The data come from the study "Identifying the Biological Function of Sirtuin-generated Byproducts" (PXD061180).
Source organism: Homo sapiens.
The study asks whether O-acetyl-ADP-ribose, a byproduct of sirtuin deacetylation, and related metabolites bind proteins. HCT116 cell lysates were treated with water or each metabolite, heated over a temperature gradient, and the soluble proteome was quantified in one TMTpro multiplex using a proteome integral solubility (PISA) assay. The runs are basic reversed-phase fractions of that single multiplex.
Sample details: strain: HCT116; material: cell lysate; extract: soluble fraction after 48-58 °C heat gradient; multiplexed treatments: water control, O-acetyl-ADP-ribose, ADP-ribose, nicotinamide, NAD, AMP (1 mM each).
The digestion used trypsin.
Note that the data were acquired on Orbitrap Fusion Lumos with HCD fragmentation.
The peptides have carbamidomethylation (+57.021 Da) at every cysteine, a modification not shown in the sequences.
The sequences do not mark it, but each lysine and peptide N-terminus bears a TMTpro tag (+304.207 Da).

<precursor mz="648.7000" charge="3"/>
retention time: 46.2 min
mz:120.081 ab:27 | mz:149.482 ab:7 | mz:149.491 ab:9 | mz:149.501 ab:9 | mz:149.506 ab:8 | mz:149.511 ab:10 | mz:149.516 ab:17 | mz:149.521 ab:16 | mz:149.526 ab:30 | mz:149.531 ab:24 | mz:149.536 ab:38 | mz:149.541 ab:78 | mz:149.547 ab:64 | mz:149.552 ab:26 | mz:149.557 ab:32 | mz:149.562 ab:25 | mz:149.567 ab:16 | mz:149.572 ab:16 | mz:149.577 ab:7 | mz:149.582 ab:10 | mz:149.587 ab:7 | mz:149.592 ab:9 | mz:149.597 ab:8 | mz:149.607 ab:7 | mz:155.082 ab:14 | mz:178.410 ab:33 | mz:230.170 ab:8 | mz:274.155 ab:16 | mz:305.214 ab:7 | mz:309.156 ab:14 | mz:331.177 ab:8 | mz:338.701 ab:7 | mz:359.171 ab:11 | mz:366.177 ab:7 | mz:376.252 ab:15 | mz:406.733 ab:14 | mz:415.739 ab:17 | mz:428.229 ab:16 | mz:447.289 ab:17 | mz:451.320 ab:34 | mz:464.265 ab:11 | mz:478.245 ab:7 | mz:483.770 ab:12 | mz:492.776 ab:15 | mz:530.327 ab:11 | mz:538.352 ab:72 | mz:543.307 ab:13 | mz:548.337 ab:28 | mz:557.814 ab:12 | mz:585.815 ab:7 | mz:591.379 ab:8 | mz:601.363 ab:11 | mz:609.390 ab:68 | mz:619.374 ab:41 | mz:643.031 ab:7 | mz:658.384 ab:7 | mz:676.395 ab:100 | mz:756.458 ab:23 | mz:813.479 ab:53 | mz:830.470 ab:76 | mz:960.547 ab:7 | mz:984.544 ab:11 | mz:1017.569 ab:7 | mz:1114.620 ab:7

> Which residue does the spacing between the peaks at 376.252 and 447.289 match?
That is a gap of 71.037, so it matches alanine (A) (residue mass 71.037).

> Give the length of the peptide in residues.
Peptide length = 15 residues.

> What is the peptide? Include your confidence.
AATAGPGPGFGFASK (prob. 99%)

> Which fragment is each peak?
m/z 451.320: y(1)
m/z 538.352: y(2)
m/z 609.390: y(3)
m/z 756.458: y(4)
m/z 813.479: y(5)
m/z 960.547: y(6)
m/z 1017.569: y(7)
m/z 1114.620: y(8)
m/z 557.814: y(8)^2+
m/z 376.252: b(1)
m/z 447.289: b(2)
m/z 548.337: b(3)
m/z 619.374: b(4)
m/z 676.395: b(5)
m/z 830.470: b(7)
m/z 984.544: b(9)
m/z 591.379: y(3)-H2O
m/z 530.327: b(3)-H2O
m/z 601.363: b(4)-H2O
m/z 658.384: b(5)-H2O
m/z 643.031: parent-NH3^3+
m/z 155.082: int. GP
m/z 309.156: int. GPGP
m/z 359.171: int. GPGF
m/z 120.081: immonium F
m/z 305.214: whole tag